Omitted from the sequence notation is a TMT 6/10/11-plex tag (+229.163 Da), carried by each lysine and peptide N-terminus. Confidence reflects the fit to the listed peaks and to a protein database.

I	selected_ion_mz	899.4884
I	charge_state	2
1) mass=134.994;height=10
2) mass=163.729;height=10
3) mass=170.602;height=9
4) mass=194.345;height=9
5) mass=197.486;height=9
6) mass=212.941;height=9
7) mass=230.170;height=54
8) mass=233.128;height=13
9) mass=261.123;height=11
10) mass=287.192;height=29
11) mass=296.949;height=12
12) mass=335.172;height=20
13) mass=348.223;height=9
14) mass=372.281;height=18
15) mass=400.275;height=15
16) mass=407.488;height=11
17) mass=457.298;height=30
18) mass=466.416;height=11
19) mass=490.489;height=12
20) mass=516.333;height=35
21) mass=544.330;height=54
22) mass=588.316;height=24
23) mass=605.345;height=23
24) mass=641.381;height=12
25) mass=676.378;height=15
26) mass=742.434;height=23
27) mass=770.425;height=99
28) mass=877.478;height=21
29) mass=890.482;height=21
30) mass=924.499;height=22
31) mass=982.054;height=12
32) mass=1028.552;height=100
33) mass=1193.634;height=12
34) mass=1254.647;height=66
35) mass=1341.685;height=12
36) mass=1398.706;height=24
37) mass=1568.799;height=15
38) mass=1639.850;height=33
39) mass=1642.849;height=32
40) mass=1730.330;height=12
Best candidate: GLGSPEPGPTAPYLGR [confident, 99%]
Modified residues: only the fixed ones
Formula: C78[13C]4H129N20[15N]O24
Error: -0.1 ppm
Intensity explained: 74%
Bonds covered: 9 of 15
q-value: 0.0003
Source protein: Palmitoyltransferase ZDHHC5 (ZDHHC5, Q2THW9)
Location: 618-633
Protein's organism: Canis lupus
Residues the ladder does not order: P7-G8, P9-T10, P12-R16
Labelled peaks: y5 (605.345), y6 (676.378), y10 (1028.552), y12 (1254.647), y13 (1341.685), y14 (1398.706), b1 (287.192), b2 (400.275), b3 (457.298), b4 (544.330), b5 (641.381), b6 (770.425), b8 (924.499), b11 (1193.634), y5-NH3 (588.316), a2 (372.281), a4 (516.333), a6 (742.434), p-H2O++ (890.482), internal PY-CO (233.128), internal PY (261.123), tag ion (230.170)

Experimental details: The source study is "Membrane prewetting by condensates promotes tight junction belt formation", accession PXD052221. The specimen is from Canis lupus familiaris. Experimental condition: strain: MDCK-II. Digested with trypsin. Instrument for these spectra: Orbitrap Fusion Lumos.